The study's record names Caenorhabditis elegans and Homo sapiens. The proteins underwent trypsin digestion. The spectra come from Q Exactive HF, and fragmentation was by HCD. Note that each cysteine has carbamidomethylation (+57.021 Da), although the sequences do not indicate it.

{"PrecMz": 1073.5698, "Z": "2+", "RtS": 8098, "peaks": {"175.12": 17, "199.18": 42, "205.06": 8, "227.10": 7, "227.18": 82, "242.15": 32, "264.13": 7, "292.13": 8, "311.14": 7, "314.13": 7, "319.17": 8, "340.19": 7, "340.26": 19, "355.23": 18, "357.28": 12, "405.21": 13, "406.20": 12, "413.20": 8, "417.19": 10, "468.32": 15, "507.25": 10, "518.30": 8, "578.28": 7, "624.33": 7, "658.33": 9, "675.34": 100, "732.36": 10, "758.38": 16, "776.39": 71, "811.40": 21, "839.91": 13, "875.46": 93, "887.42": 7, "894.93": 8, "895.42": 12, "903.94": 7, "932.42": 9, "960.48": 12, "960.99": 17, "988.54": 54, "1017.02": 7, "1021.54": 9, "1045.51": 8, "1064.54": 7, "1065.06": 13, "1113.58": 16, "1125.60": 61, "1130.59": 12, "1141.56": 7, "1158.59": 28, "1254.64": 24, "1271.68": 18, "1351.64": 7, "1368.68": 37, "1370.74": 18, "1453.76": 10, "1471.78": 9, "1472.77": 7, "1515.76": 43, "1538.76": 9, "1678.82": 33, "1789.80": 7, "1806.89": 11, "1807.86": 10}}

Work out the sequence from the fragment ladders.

Given a precursor m/z of 1073.5698 and a charge of 2+, the neutral mass equals 2145.125 Da.

y series | from C-terminus | start H2O + H+ (19.018):
y1 175.12: +156.10 = R
y3 319.17: +144.05 = a gap, perhaps G + S
y4 406.20: +87.03 = S
y5 507.25: +101.05 = T
y7 675.34: +168.09 = a gap, perhaps A + P
y8 776.39: +101.05 = T
y9 875.46: +99.07 = V
y10 988.54: +113.08 = L/I
y11 1125.60: +137.06 = H
y12 1254.64: +129.04 = E
y13 1368.68: +114.04 = N
y14 1515.76: +147.08 = F
y15 1678.82: +163.06 = Y
y16 1806.89: +128.07 = Q
Taking the last y ion from MH+ leaves 339.24 = a stretch that the mass alone does not identify

Starting from a proton (1.007), the b series reads from the N-terminus:
b2 227.18: +226.17 = a gap consistent with L/I + L/I
b3 340.26: +113.08 = L/I
b4 468.32: +128.06 = Q
b(n) 1021.54: +553.22 = a stretch that the mass alone does not identify
b(n) 1158.59: +137.05 = H
b(n) 1271.68: +113.09 = L/I
b(n) 1370.74: +99.06 = V
b(n) 1471.78: +101.04 = T

Partial sequence: <226.17>LQYFNEHLVT<168.09>TS<144.05>R. I and L are not distinguished.

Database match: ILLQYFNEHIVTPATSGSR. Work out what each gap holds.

226.17 Da is IL, whose residues add up to 226.168.
168.09 Da is PA, whose residues add up to 168.090.
144.05 Da is GS, whose residues add up to 144.053.
The whole peptide comes to 2145.122 Da, against 2145.125 measured.

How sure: very high, 99%
Interpreted peaks: y(1) 175.12, a(2) 199.18, b(2) 227.18, internal-LQ 242.15, internal-QY-CO 264.13, internal-QY 292.13, internal-YF 311.14, y(3) 319.17, b(3) 340.26, internal-LLQ 355.23, internal-LQY 405.21, y(4) 406.20, b(4) 468.32, y(5) 507.25, internal-LLQY 518.30, y(7)-NH3 658.33, y(7) 675.34, y(14)(2+) 758.38, y(8) 776.39, y(15)(2+) 839.91, y(9) 875.46, y(16)-H2O(2+) 894.93, y(16)-NH3(2+) 895.42, y(16)(2+) 903.94, y(17)(2+) 960.48, y(17)(2+) 13C 960.99, y(10) 988.54, y(18)(2+) 1017.02, b(8) 1021.54, precursor-NH3(2+) 1065.06, y(11) 1125.60, a(9) 1130.59, b(9)-NH3 1141.56, b(9) 1158.59, y(12) 1254.64, b(10) 1271.68, y(13)-NH3 1351.64, y(13) 1368.68, b(11) 1370.74, b(12) 1471.78, y(14) 1515.76, y(15) 1678.82, y(16) 1806.89